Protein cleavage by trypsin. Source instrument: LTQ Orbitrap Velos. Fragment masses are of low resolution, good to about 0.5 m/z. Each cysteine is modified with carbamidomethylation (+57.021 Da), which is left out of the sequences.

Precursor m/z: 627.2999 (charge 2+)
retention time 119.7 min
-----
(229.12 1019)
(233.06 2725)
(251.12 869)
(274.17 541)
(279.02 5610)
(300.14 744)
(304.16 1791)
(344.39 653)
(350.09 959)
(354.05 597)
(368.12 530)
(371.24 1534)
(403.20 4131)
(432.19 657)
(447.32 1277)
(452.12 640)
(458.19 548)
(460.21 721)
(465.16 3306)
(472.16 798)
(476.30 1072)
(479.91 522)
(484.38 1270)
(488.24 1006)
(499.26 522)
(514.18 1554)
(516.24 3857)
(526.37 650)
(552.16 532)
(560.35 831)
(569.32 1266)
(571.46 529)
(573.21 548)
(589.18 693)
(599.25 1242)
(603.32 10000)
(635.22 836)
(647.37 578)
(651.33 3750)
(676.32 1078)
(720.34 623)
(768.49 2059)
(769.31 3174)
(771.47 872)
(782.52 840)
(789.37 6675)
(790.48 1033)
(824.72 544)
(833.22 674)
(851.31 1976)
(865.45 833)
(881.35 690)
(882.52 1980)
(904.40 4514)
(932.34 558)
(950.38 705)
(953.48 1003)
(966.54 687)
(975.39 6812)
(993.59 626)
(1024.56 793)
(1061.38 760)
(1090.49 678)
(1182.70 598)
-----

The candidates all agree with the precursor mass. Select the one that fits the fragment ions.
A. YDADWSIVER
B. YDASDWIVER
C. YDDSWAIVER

A. b and y ions that find a matching peak: 15 for A, 12 for B and 9 for C.

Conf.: very high
What each peak is:
  251.12 a2+
  279.02 b2+
  304.16 y2+
  350.09 b3+
  403.20 y3+
  465.16 b4+
  488.24 y8++
  499.26 y4-NH3+
  516.24 y4+
  603.32 y5+
  651.33 b5+
  720.34 b6-H2O+
  789.37 y6+
  790.48 y6+ isotope
  833.22 b7-H2O+
  851.31 b7+
  904.40 y7+
  932.34 b8-H2O+
  950.38 b8+
  975.39 y8+
  1061.38 b9-H2O+
  1090.49 y9+